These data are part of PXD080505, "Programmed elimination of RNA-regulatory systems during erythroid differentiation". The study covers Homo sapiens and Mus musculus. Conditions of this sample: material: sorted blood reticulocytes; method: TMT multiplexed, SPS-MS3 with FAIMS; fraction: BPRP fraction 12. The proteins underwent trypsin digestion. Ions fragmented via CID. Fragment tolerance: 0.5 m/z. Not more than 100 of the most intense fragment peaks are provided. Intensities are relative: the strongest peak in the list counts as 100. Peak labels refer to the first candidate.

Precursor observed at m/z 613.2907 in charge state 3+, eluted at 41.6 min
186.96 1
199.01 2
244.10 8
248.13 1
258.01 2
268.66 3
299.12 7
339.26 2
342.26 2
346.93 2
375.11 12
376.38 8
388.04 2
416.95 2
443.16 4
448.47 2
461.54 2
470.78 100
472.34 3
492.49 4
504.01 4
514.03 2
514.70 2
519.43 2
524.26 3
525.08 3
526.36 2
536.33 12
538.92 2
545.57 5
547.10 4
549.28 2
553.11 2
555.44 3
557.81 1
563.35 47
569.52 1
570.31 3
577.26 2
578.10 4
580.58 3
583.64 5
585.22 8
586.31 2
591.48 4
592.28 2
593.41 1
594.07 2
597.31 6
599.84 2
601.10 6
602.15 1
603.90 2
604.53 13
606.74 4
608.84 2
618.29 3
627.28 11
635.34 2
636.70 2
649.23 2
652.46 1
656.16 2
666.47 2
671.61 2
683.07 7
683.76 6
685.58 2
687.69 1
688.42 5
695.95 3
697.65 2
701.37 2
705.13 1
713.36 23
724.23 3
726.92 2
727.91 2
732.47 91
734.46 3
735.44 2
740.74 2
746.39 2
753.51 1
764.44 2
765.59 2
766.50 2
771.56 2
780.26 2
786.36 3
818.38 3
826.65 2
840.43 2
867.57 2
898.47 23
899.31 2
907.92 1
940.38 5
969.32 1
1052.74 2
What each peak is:
mz,ion
376.38,y1 +K[+229.1629]
536.33,y2 +C[+57.0215]
940.38,y5 +PC[+57.0215]F
470.78,y5²⁺
563.35,y7²⁺ +GQ
627.28,y8²⁺ +Q
732.47,y10²⁺ +PI
244.10,b3 +DAG
375.11,b4 +M
472.34,b5 +P
585.22,b6 +I
713.36,b7 +Q
898.47,b9 +GQ
586.31,b6 13C
899.31,b9 13C
Best match: DAGMPIQGQPC[+57.0215]FC[+57.0215]K[+229.1629] (almost certain, 99%)
Mods: carbamidomethylation on C11, carbamidomethylation on C13 and a TMT 6/10/11-plex tag on K14
Chemical formula: C75[13C]4H125N20[15N]O23S3
Mass error: -1.2 ppm
Share of listed intensity explained: 61%
Cleavages seen: 8 of 13
Neutral mass: 1836.850 Da